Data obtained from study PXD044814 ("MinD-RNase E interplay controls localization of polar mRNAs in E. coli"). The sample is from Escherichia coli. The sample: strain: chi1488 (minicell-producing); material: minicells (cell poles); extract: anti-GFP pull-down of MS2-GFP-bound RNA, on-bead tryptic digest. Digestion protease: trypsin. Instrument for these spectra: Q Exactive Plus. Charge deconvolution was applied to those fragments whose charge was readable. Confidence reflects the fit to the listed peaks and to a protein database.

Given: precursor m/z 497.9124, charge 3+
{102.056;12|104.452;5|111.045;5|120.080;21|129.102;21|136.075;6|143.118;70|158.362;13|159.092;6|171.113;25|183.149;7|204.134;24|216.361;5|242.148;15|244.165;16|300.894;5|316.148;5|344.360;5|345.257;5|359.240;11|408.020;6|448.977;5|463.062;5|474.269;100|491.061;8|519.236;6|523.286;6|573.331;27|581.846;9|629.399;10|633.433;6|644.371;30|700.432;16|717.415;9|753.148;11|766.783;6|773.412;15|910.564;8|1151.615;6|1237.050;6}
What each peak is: 102.056: imm(E); 120.080: imm(F); 159.092: imm(W); 359.240: y3; 474.269: y4; 519.236: b4; 573.331: y5; 644.371: y6; 773.412: y7
Candidates, best first:
#1 FGWQAEEAVDIAR	99%
Mods: none | Matched intensity: 40% | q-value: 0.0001 | From protein: Cysteine desulfurase IscS (iscS, P0A6B9) | Location: 43-55 | Organism: Escherichia coli | Measured neutral mass: 1490.715 Da